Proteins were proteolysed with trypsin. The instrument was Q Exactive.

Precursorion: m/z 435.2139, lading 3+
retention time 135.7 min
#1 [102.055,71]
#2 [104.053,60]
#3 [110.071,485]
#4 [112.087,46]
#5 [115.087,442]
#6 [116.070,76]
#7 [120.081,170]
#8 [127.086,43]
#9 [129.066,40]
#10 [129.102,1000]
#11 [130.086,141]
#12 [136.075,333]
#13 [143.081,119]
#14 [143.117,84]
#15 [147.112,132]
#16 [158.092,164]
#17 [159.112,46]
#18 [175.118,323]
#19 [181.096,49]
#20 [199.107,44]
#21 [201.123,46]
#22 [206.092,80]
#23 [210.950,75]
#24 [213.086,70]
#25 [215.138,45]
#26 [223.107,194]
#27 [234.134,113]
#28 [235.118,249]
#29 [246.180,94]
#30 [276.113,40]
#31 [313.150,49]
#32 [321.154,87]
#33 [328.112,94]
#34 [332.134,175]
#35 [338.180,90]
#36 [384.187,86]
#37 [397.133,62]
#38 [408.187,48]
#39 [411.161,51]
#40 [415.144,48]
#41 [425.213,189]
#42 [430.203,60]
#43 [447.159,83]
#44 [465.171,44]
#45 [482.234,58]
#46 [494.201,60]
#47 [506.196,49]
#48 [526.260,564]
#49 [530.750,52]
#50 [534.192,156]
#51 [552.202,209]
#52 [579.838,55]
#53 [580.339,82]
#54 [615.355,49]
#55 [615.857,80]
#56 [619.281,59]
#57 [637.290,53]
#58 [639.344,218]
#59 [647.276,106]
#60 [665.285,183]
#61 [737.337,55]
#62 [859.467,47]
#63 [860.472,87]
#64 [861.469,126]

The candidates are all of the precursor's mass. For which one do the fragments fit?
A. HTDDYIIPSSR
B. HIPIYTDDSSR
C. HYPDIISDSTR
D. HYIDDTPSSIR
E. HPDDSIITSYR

Choice E (HPDDSIITSYR).

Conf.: high
Identified fragments: 110.071: immonium H | 112.087: immonium R-NH3 | 136.075: immonium Y | 158.092: y1-NH3 | 175.118: y1 | 201.123: int. SI | 213.086: int. PD | 215.138: int. IT | 235.118: b2 | 321.154: y2-NH3 | 328.112: int. PDD | 332.134: b3-H2O | 338.180: y2 | 408.187: y3-NH3 | 415.144: int. PDDS | 425.213: y3 | 447.159: b4-H2O | 465.171: b4 | 526.260: y4 | 534.192: b5-H2O | 552.202: b5 | 637.290: a6 | 639.344: y5 | 647.276: b6-H2O | 665.285: b6